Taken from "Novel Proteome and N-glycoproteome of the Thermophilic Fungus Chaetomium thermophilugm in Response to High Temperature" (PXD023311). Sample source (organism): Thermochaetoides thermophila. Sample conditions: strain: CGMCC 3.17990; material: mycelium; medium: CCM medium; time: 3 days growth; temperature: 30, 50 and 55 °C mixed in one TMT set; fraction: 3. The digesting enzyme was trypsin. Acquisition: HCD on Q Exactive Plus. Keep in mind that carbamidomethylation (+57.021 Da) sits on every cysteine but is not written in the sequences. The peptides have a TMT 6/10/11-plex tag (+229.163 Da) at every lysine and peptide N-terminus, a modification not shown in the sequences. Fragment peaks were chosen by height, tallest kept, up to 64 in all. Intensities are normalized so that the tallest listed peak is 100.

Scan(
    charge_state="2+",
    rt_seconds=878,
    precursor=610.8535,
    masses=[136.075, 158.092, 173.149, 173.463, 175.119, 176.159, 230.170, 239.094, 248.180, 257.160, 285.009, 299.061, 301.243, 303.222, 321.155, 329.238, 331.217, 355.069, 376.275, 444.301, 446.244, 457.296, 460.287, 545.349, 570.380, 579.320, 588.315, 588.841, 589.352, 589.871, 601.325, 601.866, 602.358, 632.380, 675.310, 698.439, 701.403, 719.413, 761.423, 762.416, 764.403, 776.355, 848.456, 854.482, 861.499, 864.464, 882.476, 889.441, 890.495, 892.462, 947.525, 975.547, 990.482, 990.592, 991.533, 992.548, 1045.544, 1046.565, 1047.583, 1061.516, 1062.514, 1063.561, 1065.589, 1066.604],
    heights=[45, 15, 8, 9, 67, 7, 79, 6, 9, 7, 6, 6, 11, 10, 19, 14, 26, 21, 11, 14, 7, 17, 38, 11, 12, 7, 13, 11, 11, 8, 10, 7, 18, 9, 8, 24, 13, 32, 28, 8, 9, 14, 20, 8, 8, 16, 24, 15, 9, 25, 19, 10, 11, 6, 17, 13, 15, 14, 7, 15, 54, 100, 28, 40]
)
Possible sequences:
- VQIQYNAR (0.90)
Theoretical neutral mass: 1219.6876 Da
Precursor mass error: +4.0 ppm
From protein: Putative FAD binding protein (CTHT_0038400, G0S8K4)
Species: Chaetomium thermophilum
Peak assignments: 175.12 y1, 764.40 y6, 892.46 y7, 329.24 b1, 457.30 b2, 570.38 b3, 698.44 b4, 861.50 b5, 975.55 b6, 158.09 y1-NH3, 301.24 a1, 136.08 Imm-Y, 230.17 cleaved tag